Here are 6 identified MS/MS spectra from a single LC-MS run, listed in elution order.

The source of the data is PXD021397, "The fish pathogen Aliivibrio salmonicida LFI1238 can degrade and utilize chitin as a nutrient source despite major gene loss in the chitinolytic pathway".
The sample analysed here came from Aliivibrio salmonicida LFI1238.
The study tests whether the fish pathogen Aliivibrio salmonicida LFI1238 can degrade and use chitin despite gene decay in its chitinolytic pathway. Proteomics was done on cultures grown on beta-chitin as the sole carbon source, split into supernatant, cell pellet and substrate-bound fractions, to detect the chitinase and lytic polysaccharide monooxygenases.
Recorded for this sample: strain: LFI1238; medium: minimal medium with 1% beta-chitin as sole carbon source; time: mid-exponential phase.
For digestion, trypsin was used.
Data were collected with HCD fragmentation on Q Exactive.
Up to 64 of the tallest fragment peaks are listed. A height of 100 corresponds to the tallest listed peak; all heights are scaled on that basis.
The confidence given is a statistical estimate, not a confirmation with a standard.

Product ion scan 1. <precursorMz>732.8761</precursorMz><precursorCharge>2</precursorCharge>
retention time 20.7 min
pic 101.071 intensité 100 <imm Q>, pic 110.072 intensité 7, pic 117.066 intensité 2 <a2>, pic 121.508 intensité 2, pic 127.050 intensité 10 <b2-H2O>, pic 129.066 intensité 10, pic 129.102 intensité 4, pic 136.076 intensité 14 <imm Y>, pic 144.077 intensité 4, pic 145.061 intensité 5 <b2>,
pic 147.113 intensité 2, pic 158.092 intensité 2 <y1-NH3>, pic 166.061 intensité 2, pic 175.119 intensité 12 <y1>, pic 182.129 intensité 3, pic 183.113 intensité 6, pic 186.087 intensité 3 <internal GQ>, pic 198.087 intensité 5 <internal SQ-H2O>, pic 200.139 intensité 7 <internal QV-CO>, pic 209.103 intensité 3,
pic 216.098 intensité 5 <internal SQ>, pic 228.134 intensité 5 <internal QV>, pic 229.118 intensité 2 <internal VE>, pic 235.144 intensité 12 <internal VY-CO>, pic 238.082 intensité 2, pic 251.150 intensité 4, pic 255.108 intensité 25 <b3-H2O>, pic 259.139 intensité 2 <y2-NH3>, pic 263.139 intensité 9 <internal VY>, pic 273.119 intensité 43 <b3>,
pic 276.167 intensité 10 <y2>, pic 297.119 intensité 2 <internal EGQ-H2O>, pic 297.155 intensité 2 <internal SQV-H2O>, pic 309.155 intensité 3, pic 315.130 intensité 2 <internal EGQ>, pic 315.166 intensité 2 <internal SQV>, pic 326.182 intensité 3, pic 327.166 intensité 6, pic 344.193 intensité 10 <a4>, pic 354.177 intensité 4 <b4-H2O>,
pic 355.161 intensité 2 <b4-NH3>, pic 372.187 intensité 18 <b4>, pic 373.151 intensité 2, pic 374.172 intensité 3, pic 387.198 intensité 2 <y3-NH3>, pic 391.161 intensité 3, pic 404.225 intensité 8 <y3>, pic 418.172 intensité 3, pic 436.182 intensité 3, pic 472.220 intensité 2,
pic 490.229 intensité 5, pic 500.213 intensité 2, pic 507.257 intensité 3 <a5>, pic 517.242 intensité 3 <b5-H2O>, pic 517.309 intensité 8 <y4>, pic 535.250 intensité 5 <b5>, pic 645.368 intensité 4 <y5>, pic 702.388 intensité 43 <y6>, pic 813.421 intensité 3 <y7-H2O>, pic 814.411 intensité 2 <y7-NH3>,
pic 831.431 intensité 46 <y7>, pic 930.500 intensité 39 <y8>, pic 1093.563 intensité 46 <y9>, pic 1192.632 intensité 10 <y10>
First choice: GSQVYVEGQLQTR (near certain, 99%)
Modifications: none
Calculated monoisotopic mass: 1463.7369 Da
Error: +0.5 ppm
Intensity explained: 86%
Bond coverage: 11 of 12
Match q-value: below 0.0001
Order not fixed by the main ion series: G1-S2

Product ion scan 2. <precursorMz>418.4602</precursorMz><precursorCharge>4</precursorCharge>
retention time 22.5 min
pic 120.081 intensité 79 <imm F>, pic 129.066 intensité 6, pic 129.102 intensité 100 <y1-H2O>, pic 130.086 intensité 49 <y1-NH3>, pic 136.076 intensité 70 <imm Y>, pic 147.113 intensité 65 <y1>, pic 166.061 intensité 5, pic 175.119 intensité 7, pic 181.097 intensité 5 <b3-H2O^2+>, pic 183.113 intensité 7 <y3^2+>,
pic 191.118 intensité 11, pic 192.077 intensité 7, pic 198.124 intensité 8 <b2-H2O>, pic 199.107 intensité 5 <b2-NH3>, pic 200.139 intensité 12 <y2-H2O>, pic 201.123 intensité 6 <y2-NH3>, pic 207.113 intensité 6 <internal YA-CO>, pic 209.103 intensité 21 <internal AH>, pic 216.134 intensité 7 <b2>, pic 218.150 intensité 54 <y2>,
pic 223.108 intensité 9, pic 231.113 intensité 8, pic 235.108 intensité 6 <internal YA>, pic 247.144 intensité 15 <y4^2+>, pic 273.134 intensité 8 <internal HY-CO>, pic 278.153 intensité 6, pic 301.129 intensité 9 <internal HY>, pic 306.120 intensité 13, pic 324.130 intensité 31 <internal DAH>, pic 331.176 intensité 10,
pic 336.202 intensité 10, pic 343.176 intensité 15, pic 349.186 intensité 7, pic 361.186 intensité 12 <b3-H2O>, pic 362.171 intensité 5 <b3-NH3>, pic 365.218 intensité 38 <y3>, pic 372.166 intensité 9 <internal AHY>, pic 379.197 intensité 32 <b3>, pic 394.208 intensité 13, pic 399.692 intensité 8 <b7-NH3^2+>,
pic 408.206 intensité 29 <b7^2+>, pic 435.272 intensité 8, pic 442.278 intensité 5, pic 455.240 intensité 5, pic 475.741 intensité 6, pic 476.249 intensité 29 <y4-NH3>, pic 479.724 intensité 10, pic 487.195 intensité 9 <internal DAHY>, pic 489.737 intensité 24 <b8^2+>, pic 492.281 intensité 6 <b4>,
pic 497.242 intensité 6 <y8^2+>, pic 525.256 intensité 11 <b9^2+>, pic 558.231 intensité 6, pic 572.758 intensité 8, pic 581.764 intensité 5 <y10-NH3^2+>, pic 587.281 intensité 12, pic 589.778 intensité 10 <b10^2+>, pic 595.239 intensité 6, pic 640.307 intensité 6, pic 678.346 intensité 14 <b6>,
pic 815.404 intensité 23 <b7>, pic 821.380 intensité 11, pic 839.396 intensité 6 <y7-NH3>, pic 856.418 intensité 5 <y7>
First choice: KSYLDAHYAEQFAK (near certain, 99%)
Modifications: none
Calculated monoisotopic mass: 1669.8100 Da
Error: +1.0 ppm
Intensity explained: 80%
Bond coverage: 11 of 13
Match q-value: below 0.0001
Order not fixed by the main ion series: K1-S2, D5-A6

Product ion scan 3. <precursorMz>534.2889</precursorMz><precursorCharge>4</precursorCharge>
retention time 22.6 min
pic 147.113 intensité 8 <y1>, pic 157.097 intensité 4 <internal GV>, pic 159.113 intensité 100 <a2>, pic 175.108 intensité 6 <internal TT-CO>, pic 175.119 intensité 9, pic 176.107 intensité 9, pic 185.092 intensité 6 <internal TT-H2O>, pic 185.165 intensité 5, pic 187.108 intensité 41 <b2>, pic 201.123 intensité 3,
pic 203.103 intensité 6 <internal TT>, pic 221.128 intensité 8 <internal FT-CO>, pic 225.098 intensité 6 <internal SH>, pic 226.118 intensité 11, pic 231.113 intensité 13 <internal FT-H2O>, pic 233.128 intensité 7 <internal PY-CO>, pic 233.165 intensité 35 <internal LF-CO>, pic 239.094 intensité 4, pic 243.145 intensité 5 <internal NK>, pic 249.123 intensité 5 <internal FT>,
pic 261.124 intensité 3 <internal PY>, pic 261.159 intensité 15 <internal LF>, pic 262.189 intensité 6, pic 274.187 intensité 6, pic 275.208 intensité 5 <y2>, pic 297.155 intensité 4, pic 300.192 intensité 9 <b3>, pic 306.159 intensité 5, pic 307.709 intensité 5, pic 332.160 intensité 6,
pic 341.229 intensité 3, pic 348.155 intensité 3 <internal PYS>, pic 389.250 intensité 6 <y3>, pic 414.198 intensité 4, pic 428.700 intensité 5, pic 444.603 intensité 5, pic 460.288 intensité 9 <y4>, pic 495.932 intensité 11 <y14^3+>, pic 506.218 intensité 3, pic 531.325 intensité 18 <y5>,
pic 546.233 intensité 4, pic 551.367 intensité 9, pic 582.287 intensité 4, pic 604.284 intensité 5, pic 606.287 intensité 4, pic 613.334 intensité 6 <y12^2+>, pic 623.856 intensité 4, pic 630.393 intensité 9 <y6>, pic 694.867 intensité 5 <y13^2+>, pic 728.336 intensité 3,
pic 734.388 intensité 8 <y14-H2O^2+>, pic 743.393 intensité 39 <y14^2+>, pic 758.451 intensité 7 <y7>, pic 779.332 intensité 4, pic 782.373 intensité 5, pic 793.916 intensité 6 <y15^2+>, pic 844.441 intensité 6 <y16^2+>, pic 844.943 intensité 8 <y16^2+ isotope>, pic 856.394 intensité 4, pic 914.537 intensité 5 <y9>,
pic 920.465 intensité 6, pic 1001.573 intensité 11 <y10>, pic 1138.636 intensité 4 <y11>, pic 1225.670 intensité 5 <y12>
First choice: SVLFTTPYSHSGVQVAANKK (near certain, 99%)
Modifications: none
Calculated monoisotopic mass: 2133.1219 Da
Error: +2.2 ppm
Intensity explained: 76%
Bond coverage: 17 of 19
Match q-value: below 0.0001
Order not fixed by the main ion series: S1-V2, G12-V13

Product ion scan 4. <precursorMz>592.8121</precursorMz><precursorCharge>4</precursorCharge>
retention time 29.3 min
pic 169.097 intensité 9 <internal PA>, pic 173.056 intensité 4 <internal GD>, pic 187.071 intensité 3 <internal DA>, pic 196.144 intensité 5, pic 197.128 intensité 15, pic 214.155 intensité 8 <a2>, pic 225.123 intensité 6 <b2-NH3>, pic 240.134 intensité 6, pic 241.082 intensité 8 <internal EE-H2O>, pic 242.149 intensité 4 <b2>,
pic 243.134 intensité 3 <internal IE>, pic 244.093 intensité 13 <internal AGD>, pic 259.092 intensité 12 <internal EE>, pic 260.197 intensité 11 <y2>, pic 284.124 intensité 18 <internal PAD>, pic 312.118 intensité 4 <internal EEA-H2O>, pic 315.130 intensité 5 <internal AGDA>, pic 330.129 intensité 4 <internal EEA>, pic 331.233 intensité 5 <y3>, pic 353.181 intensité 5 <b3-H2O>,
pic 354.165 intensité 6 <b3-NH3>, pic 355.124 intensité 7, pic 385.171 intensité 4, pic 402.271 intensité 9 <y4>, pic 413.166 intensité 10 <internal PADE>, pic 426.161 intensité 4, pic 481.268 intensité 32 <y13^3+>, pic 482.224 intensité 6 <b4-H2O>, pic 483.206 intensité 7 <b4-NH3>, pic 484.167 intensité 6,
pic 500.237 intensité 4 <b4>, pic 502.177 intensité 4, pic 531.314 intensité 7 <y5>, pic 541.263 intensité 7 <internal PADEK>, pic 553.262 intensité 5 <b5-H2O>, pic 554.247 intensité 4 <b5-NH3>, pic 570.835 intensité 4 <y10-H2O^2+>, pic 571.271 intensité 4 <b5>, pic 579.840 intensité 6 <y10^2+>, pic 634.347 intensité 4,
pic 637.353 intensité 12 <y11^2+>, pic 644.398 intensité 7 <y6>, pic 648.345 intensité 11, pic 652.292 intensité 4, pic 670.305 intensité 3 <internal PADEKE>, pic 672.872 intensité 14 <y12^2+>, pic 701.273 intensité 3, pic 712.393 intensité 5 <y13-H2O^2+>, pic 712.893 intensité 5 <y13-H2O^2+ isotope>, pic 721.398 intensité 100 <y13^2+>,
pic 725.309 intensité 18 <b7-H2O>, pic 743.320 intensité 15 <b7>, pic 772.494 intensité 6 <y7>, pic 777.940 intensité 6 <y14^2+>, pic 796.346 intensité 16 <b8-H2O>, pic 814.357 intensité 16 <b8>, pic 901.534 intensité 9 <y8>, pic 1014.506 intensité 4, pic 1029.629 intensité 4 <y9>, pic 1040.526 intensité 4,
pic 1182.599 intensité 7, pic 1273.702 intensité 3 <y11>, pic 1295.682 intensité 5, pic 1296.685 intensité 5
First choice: QIEEAGDALPADEKEKIEAAIK (near certain, 99%)
Modifications: none
Calculated monoisotopic mass: 2367.2169 Da
Error: +1.0 ppm
Intensity explained: 83%
Bond coverage: 17 of 21
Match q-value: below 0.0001
Order not fixed by the main ion series: Q1-I2, G6-D7, I21-K22

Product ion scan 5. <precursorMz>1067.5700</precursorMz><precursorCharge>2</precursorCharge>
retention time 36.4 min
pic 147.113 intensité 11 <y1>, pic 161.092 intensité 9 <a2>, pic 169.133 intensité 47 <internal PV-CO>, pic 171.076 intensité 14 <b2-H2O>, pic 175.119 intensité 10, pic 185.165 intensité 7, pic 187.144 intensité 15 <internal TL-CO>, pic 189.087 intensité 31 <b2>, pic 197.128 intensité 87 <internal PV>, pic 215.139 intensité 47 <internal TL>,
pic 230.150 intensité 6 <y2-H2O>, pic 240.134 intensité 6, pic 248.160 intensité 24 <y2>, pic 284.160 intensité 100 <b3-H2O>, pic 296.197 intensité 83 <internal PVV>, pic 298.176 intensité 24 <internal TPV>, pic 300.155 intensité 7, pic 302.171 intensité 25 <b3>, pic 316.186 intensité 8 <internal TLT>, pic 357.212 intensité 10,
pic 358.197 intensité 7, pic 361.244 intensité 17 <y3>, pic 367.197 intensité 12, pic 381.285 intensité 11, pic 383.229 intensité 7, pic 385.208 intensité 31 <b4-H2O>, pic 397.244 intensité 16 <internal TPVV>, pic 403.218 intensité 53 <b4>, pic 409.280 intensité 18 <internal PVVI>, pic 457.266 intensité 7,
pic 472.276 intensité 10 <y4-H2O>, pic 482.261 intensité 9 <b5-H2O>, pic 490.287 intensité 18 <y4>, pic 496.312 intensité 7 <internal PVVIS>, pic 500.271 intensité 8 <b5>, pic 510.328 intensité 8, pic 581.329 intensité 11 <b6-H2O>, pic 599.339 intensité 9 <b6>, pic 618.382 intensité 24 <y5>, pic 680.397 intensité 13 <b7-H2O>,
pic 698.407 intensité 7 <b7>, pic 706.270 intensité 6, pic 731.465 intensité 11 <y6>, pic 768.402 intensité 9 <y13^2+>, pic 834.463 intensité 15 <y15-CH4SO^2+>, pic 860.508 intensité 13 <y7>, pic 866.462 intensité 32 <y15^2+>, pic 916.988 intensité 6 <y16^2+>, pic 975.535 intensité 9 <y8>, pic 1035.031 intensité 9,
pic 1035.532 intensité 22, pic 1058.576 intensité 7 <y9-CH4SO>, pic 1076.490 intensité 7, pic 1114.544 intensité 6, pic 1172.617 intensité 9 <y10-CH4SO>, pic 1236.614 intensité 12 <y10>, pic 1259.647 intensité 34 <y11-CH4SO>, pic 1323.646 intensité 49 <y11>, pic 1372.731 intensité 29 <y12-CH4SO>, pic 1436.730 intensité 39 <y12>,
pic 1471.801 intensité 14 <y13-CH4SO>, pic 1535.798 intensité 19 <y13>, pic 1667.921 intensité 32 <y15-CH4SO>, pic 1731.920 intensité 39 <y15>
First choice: STLTPVVISNM(+15.99)DEIKELTK (near certain, 99%)
Modifications: oxidation on M11
Calculated monoisotopic mass: 2133.1239 Da
Error: +0.7 ppm
Intensity explained: 89%
Bond coverage: 16 of 18
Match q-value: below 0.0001
Order not fixed by the main ion series: S1-T2, N10-M11

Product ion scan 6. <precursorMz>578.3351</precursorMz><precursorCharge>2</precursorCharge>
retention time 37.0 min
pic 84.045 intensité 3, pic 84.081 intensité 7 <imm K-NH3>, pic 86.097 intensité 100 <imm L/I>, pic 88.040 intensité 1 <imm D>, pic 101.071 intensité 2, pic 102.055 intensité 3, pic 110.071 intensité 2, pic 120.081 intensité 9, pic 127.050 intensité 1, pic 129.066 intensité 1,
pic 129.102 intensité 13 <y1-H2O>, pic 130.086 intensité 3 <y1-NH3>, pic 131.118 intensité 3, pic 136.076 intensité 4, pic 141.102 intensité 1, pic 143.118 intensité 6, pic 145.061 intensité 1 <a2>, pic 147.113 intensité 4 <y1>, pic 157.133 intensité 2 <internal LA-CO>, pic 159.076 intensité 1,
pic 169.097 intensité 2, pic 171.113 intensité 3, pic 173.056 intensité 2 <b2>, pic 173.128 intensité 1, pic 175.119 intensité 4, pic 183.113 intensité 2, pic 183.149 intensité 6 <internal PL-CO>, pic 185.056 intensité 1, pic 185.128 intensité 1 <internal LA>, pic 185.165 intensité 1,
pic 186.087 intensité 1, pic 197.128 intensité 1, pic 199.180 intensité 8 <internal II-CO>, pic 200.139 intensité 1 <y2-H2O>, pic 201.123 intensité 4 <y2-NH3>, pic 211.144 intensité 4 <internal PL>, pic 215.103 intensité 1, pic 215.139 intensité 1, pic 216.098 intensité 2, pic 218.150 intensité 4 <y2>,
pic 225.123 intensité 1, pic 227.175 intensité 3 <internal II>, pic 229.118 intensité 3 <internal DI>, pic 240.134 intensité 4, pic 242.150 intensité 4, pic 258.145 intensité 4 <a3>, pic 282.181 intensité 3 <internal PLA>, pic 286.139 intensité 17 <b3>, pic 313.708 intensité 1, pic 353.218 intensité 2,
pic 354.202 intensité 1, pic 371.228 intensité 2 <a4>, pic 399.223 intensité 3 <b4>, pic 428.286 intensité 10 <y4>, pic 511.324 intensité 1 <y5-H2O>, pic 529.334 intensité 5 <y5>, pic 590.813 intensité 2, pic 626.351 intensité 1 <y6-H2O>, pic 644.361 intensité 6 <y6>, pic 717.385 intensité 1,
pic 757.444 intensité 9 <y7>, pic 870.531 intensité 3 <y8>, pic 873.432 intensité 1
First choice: GDIILDTPLAK (near certain, 99%)
Modifications: none
Calculated monoisotopic mass: 1154.6547 Da
Error: +0.8 ppm
Intensity explained: 76%
Bond coverage: 8 of 10
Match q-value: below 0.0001
Order not fixed by the main ion series: G1-D2, P8-L9